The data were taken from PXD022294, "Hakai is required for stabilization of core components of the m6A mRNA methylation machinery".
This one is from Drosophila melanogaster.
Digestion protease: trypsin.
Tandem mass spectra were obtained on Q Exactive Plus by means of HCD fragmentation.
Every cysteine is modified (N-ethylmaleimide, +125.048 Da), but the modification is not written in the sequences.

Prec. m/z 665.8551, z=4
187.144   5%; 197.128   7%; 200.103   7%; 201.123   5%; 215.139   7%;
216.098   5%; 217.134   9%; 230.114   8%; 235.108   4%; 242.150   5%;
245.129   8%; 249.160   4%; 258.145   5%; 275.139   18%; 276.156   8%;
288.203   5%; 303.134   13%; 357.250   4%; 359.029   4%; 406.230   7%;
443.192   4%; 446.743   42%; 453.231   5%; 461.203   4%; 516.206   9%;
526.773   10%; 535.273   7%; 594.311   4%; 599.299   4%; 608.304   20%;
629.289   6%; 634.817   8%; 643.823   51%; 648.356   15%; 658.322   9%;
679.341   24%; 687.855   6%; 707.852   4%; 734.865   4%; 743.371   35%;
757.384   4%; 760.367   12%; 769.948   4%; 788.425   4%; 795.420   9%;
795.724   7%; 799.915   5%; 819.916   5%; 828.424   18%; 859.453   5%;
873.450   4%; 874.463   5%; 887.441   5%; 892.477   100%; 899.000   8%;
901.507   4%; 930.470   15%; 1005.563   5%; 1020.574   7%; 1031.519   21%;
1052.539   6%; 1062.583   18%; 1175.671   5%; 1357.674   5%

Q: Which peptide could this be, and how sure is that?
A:
#1 KVVDHTTAAEYAAQLGIPFLETSAK (confidence 0.99)

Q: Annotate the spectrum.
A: {"892.477": "y8", "643.823": "b12++", "446.743": "y8++", "743.371": "b14++", "679.341": "b13++", "608.304": "b11++", "828.424": "b16++", "1062.583": "y10", "648.356": "y6", "526.773": "b10++", "795.420": "y7", "217.134": "int. PF-CO", "245.129": "int. PF", "634.817": "b12-H2O++", "200.103": "int. AQ", "406.230": "y4", "535.273": "y5", "1052.539": "b10", "1175.671": "y11", "874.463": "y8-H2O", "799.915": "b15++", "201.123": "y2-NH3", "242.150": "int. QL", "1357.674": "b13", "453.231": "b13+++", "819.916": "b16-NH3++", "1005.563": "y9", "235.108": "int. YA", "599.299": "b11-H2O++"}

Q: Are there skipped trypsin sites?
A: n = 1; after K1.